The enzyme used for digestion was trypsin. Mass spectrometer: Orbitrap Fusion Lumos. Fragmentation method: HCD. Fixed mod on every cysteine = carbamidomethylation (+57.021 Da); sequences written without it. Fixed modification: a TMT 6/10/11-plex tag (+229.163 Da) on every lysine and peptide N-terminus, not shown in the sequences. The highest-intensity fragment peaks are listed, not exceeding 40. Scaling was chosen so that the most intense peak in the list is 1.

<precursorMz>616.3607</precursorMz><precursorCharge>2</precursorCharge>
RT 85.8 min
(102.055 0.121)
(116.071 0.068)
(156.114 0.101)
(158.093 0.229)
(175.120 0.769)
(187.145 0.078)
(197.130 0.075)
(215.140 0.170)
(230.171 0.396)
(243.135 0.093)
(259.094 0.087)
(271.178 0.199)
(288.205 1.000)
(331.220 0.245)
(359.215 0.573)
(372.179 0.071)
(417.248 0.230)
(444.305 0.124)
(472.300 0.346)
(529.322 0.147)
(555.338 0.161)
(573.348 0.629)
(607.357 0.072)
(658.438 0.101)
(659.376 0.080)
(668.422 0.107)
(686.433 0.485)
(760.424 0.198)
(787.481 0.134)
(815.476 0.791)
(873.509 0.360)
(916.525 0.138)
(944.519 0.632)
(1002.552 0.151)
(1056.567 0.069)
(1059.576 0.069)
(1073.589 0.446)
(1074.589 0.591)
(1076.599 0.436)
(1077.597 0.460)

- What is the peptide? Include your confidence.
  EITLEELR (very high)

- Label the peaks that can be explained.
  y2 (288.205), b5 (815.476), y1 (175.120), b6 (944.519), b3 (573.348), b1 (359.215), b4 (686.433), intact tag (230.171), y7 (873.509), b2 (472.300), a1 (331.220), y3 (417.248), y1-NH3 (158.093), y2-NH3 (271.178), y6 (760.424), internal IT (215.140), b3-H2O (555.338), a6 (916.525), a5 (787.481), a2 (444.305), imm E (102.055), b4-H2O (668.422), a4 (658.438), internal LE (243.135), internal EE (259.094), y5 (659.376), internal IT-CO (187.145), internal IT-H2O (197.130), precursor-H2O++ (607.357), internal LEE (372.179)